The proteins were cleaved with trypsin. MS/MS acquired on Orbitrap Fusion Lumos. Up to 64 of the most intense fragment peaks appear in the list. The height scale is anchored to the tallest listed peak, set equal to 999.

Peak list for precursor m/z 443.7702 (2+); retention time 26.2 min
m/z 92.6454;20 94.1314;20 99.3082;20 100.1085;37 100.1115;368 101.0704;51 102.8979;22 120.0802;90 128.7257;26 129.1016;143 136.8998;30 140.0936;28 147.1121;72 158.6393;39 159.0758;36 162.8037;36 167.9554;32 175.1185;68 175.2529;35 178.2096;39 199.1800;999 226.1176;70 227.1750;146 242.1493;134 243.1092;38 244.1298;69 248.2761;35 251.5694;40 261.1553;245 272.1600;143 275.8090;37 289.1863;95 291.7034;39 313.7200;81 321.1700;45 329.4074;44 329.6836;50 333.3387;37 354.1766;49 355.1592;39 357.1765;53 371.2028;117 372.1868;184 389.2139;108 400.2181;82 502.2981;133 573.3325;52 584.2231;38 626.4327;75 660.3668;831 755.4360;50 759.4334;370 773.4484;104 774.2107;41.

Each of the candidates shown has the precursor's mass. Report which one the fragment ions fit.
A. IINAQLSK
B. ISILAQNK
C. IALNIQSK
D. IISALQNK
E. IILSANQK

IISALQNK, listed as D.

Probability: 99%
Peak assignments:
147.1121: y1+
261.1553: y2+
389.2139: y3+
502.2981: y4+
573.3325: y5+
660.3668: y6+
773.4484: y7+
227.1750: b2+
129.1016: y1-H2O+
244.1298: y2-NH3+
371.2028: y3-H2O+
372.1868: y3-NH3+
755.4360: y7-H2O+
199.1800: a2+
159.0758: int. SA
242.1493: int. LQ
243.1092: int. QN
272.1600: int. ISA
400.2181: int. SALQ
101.0704: imm. Q